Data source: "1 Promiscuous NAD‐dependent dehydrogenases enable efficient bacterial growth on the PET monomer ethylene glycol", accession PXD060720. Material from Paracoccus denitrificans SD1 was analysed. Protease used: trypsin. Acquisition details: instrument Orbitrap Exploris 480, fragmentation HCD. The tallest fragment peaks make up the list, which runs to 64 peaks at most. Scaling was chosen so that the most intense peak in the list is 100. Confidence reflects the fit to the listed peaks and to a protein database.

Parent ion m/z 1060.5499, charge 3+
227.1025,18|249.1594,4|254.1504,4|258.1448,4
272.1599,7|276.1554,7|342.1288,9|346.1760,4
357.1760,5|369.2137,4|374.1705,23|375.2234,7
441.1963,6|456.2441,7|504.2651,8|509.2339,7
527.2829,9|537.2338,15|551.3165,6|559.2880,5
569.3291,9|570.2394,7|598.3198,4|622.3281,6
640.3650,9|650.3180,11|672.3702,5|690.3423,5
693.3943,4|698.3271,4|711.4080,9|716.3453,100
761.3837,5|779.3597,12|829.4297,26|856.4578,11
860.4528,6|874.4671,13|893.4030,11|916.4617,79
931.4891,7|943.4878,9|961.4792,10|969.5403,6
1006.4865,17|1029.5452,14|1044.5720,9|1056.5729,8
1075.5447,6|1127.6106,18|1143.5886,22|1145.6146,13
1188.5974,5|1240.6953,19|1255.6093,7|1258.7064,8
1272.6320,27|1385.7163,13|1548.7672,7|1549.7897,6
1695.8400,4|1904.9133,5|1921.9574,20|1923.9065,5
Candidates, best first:
1. AISPTVAAYGLTIPEFYIENISLPDEVEK | almost certain, 99%
Molecular formula: C147H227N31O47 | Calculated monoisotopic mass: 3178.6326 Da | Mass error: -1.5 ppm | Intensity explained: 81% | Cleavages seen: 22 of 28 | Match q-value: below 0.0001 | From protein: Antifreeze protein, type I (Pden_2948, A1B688) | Protein positions: 198-226 | Protein's organism: Paracoccus denitrificans
Fragment annotation:
227.1025,18 = PE internal|249.1594,4 = n/a|254.1504,4 = b3-H2O|258.1448,4 = y2-H2O
272.1599,7 = b3|276.1554,7 = y2|342.1288,9 = PDE internal|346.1760,4 = n/a
357.1760,5 = IEN internal|369.2137,4 = b4|374.1705,23 = PEF internal|375.2234,7 = y3
441.1963,6 = PDEV internal|456.2441,7 = n/a|504.2651,8 = y4|509.2339,7 = n/a
527.2829,9 = n/a|537.2338,15 = PEFY internal|551.3165,6 = b6-H2O|559.2880,5 = n/a
569.3291,9 = b6|570.2394,7 = PDEVE internal|598.3198,4 = n/a|622.3281,6 = n/a
640.3650,9 = b7|650.3180,11 = PEFYI internal|672.3702,5 = n/a|690.3423,5 = n/a
693.3943,4 = b8-H2O|698.3271,4 = n/a|711.4080,9 = b8|716.3453,100 = y6
761.3837,5 = n/a|779.3597,12 = PEFYIE internal|829.4297,26 = y7|856.4578,11 = b9-H2O
860.4528,6 = n/a|874.4671,13 = b9|893.4030,11 = n/a|916.4617,79 = y8
931.4891,7 = b10|943.4878,9 = n/a|961.4792,10 = y16++|969.5403,6 = n/a
1006.4865,17 = n/a|1029.5452,14 = y9|1044.5720,9 = b11|1056.5729,8 = n/a
1075.5447,6 = n/a|1127.6106,18 = b12-H2O|1143.5886,22 = y10|1145.6146,13 = b12
1188.5974,5 = n/a|1240.6953,19 = b13-H2O|1255.6093,7 = y11-NH3|1258.7064,8 = b13
1272.6320,27 = y11|1385.7163,13 = y12|1548.7672,7 = y13|1549.7897,6 = n/a
1695.8400,4 = y14|1904.9133,5 = y16-NH3|1921.9574,20 = y16|1923.9065,5 = n/a